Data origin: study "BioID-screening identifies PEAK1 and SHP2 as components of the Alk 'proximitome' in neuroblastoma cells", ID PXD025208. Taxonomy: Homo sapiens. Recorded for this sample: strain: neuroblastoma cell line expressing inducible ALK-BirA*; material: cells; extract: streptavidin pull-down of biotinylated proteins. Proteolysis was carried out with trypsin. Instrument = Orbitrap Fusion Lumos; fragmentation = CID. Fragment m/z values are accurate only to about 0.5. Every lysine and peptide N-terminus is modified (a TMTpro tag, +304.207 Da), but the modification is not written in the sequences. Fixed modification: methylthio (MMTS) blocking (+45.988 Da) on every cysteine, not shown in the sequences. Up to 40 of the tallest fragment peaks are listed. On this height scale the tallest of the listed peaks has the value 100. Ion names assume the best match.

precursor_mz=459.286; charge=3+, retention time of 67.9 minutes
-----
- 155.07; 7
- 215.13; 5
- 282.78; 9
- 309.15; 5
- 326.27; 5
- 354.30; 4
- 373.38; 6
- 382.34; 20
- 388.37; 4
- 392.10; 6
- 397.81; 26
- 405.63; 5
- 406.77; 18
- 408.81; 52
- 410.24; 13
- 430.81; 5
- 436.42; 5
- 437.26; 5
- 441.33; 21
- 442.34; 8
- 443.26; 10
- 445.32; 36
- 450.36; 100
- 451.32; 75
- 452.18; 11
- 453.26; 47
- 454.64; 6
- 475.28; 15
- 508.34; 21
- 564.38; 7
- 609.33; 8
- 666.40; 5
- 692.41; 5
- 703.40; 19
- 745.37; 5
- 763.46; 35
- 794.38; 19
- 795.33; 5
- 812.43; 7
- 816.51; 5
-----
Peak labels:
564.38: y2 +LK
282.78: y2++
326.27: y3++ +S
443.26: y5++ +SF
392.10: b1 +S
812.43: b5
406.77: b5++
354.30: b4-H2O++
794.38: b5-H2O
397.81: b5-H2O++
453.26: prec-H2O+++
795.33: b5-H2O iso1
Candidate peptides:
  SVSFSLK	98%
Modified residues: only the fixed ones
Chemical formula: C51[13C]14H108N10[15N]4O17
Monoisotopic mass: 1374.8368 Da
Cleavages seen: 4 of 6
Species: Homo sapiens
Measured neutral mass: 1374.836 Da
Residues the ladder does not order: S3-F4, L6-K7